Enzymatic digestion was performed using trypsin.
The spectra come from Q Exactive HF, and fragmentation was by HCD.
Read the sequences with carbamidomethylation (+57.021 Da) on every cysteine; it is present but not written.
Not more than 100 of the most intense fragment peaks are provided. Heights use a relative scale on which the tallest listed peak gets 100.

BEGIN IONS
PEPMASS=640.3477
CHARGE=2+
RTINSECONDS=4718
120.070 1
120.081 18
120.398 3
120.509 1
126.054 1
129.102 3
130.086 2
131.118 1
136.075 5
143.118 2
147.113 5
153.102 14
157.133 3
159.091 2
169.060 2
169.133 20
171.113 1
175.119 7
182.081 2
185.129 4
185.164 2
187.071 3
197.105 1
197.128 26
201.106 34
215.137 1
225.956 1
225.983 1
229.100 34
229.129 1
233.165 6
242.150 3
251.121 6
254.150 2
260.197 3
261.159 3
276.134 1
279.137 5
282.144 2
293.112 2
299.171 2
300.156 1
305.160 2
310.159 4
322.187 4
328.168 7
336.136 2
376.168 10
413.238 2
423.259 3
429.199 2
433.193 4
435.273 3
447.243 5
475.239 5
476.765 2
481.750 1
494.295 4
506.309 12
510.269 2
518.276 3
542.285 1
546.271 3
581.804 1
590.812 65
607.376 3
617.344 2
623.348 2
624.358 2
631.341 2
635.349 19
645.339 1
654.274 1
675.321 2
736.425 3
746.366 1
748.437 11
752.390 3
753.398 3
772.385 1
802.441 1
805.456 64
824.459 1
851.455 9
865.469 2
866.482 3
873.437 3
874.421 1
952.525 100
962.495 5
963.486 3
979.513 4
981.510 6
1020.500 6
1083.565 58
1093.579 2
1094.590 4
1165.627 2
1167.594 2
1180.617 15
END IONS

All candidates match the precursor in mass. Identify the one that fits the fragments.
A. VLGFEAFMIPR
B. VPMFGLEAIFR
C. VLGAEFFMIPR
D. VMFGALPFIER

B, namely VPMFGLEAIFR.

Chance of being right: 99%
Assigned peaks: 120.081 -> immonium F; 143.118 -> internal GL-CO; 157.133 -> internal AI-CO; 169.133 -> a2; 171.113 -> internal GL; 175.119 -> y1; 185.129 -> internal AI; 197.128 -> b2; 201.106 -> internal PM-CO; 229.100 -> internal PM; 282.144 -> internal GLE-H2O; 300.156 -> internal GLE; 305.160 -> y2-NH3; 310.159 -> b3-H2O; 322.187 -> y2; 328.168 -> b3; 336.136 -> internal MFG; 376.168 -> internal PMF; 433.193 -> internal PMFG; 435.273 -> y3; 447.243 -> a4; 475.239 -> b4; 476.765 -> y8²⁺; 506.309 -> y4; 542.285 -> y9²⁺; 546.271 -> internal PMFGL; 581.804 -> y10-H2O²⁺; 590.812 -> y10²⁺; 617.344 -> y5-H2O; 631.341 -> precursor-H2O²⁺; 635.349 -> y5; 645.339 -> b6; 675.321 -> internal PMFGLE; 748.437 -> y6; 805.456 -> y7; 952.525 -> y8; 1083.565 -> y9; 1180.617 -> y10
Looks chimeric with: LFFTDYSLFK, 2+, precursor 640.83. Ions: 147.113 -> y1; 261.159 -> b2; 494.295 -> y4; 772.385 -> y6; 873.437 -> y7; 1020.500 -> y8